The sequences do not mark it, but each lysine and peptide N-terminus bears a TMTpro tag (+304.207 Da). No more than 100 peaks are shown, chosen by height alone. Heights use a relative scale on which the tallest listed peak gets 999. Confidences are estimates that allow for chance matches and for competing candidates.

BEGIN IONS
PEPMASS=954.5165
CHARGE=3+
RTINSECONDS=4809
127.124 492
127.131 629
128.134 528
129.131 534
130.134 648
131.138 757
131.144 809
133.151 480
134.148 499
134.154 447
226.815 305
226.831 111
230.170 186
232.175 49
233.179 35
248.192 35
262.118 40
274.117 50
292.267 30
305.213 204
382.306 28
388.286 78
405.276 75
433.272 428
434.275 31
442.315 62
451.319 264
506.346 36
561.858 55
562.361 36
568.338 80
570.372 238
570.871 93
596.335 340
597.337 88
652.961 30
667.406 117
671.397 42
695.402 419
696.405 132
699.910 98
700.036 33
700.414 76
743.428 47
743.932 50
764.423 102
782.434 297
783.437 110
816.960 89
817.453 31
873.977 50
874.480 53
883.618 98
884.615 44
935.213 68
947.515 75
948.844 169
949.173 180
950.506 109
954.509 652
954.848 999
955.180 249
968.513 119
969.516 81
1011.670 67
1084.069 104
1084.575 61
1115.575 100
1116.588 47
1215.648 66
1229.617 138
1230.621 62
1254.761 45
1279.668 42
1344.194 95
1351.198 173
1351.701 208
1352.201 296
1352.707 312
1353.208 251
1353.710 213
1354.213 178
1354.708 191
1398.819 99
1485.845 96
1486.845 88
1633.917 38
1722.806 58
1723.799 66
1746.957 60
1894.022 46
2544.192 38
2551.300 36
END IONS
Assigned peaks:
m/z 451.319: y1 +K
m/z 883.618: y2 +K
m/z 442.315: y2 2+
m/z 1011.670: y3 +Q
m/z 506.346: y3 2+
m/z 570.372: y4 2+ +Q
m/z 1254.761: y5 +D
m/z 671.397: y6 2+ +S
m/z 1398.819: y7 +G
m/z 699.910: y7 2+
m/z 1485.845: y8 +S
m/z 743.428: y8 2+
m/z 816.960: y9 2+ +F
m/z 1746.957: y10 +N
m/z 873.977: y10 2+
m/z 1894.022: y11 +F
m/z 947.515: y11 2+
m/z 1084.069: y13 2+ +SW
m/z 433.272: b1 +Q
m/z 596.335: b2 +Y
m/z 695.402: b3 +V
m/z 782.434: b4 +S
m/z 968.513: b5 +W
m/z 1115.575: b6 +F
m/z 1229.617: b7 +N
m/z 1722.806: b12
m/z 561.858: y4-NH3 2+
m/z 764.423: b4-H2O
m/z 950.506: b5-H2O
m/z 405.276: a1
m/z 568.338: a2
m/z 667.406: a3
m/z 948.844: precursor-NH3 3+
m/z 954.509: precursor 3+
m/z 262.118: int FN
m/z 274.117: int SW
m/z 305.213: cleaved tag
m/z 127.124: reporter ion
m/z 127.131: reporter ion
m/z 128.134: reporter ion
m/z 129.131: reporter ion
m/z 130.134: reporter ion
m/z 131.138: reporter ion
m/z 131.144: reporter ion
m/z 133.151: reporter ion
m/z 134.148: reporter ion
m/z 134.154: reporter ion
m/z 434.275: b1 M+1
m/z 562.361: y4-NH3 2+ M+1
m/z 570.871: y4 2+ M+1
m/z 597.337: b2 M+1
m/z 696.405: b3 M+1
m/z 700.414: y7 2+ M+1
m/z 743.932: y8 2+ M+1
m/z 783.437: b4 M+1
m/z 874.480: y10 2+ M+1
m/z 884.615: y2 M+1
m/z 949.173: precursor-NH3 3+ M+1
m/z 954.848: precursor 3+ M+1
m/z 955.180: precursor 3+ M+2
m/z 969.516: b5 M+1
m/z 1084.575: y13 2+ M+1
m/z 1116.588: b6 M+1
m/z 1230.621: b7 M+1
m/z 1486.845: y8 M+1
m/z 1723.799: b12 M+1
Likeliest peptide: QYVSWFNFSGSDQQKK (99%)
PTMs: only the fixed ones
Formula: C113[13C]21H200N26[15N]6O36
Explained intensity: 81%
Cleavages seen: 15 of 15
From protein: Energy-dependent translational throttle protein EttA (ettA, Q6MNC7)
Position in protein: 430-445
Order taken from the database: none

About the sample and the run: The origin of the sample is Bdellovibrio bacteriovorus HD100. Experimental condition: strain: HD100 and K-12 MG1655; material: cell pellet; genotype: wild type; medium: Ca/HEPES buffer. Proteins were cut into peptides with trypsin. Instrument for these spectra: Orbitrap Fusion Lumos.